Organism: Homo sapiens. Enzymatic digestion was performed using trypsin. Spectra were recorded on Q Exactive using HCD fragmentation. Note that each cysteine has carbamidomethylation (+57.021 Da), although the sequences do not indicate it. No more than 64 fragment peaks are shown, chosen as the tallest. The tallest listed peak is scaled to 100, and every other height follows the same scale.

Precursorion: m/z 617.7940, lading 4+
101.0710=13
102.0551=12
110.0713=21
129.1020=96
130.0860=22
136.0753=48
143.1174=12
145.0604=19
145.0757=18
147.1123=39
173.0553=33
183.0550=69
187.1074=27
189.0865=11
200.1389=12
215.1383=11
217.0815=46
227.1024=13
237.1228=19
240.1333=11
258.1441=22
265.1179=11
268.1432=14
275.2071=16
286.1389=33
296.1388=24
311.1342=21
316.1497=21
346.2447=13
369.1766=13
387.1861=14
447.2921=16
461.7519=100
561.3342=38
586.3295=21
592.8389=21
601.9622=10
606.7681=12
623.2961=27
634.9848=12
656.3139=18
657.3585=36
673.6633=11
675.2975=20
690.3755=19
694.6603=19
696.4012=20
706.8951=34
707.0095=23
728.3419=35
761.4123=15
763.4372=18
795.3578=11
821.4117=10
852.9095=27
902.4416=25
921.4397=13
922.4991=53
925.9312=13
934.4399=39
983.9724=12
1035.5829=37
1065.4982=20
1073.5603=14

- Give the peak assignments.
  147.1123 (y1 +K), 275.2071 (y2 +K), 346.2447 (y3 +A), 447.2921 (y4 +T), 561.3342 (y5 +N), 690.3755 (y6 +E), 761.4123 (y7 +A), 921.4397 (y8 +C), 1065.4982 (y10 +GS), 606.7681 (y11(2+) +M(+15.99)), 675.2975 (y12(2+) +H), 852.9095 (y15(2+) +NKI), 934.4399 (y16(2+) +Y), 623.2961 (y16(3+)), 983.9724 (y17(2+) +V), 656.3139 (y17(3+)), 694.6603 (y18(3+) +D), 728.3419 (y19(3+) +T), 173.0553 (b2 +DG), 286.1389 (b3 +L), 387.1861 (b4 +T), 129.1020 (y1-18), 130.0860 (y1-17), 902.4416 (y16-64(2+)), 925.9312 (y16-17(2+)), 369.1766 (b4-18), 145.0604 (a2), 258.1441 (a3), 189.0865 (TD-28 internal), 200.1389 (AK internal), 215.1383 (LT internal), 217.0815 (TD internal), 316.1497 (TDV internal), 102.0551 (E immonium), 110.0713 (H immonium), 136.0753 (Y immonium)

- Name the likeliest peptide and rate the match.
    DGLTDVYNKIHM(+15.99)GSCAENTAKK (secure)

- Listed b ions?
  b2, b3 and b4.

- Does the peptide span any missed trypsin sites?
  Total missed: 2 (after K9 and K21).

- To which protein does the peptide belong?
  Acetyl-CoA acetyltransferase, mitochondrial (ACAT1, P24752), residues 182 to 203.